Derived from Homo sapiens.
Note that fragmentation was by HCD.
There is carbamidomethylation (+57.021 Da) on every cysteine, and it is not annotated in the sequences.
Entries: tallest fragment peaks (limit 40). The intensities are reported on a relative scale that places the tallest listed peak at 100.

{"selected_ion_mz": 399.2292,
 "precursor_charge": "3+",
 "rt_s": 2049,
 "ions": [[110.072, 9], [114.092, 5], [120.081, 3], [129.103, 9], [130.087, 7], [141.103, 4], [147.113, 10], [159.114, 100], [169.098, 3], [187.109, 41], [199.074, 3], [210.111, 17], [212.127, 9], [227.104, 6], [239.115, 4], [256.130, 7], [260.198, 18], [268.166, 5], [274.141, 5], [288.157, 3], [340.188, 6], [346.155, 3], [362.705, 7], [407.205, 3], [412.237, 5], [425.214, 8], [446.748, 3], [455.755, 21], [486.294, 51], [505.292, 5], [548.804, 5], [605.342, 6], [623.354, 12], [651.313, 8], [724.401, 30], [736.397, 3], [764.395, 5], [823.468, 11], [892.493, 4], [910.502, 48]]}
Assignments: H immonium (110.072) | y1-H2O (129.103) | y1-NH3 (130.087) | y1 (147.113) | a2 (159.114) | b2-H2O (169.098) | b2 (187.109) | internal-PE (227.104) | internal-TH (239.115) | internal-SVS-H2O (256.130) | y2 (260.198) | b3-H2O (268.166) | internal-SVS (274.141) | internal-SVT (288.157) | internal-PEL (340.188) | y6++ (362.705) | y7++ (412.237) | internal-SVTH (425.214) | y8-H2O++ (446.748) | y8++ (455.755) | y4 (486.294) | y9++ (505.292) | y10++ (548.804) | y5-H2O (605.342) | y5 (623.354) | y6 (724.401) | y7 (823.468) | y8-H2O (892.493) | y8 (910.502)
Possible peptides: {"VSVSVTHPELK": "confident, 99%"}
Modified residues: none; Elemental formula: C53H90N14O17; Monoisotopic mass: 1194.6608 Da; Precursor mass error: +4.1 ppm; Share of listed intensity explained: 88%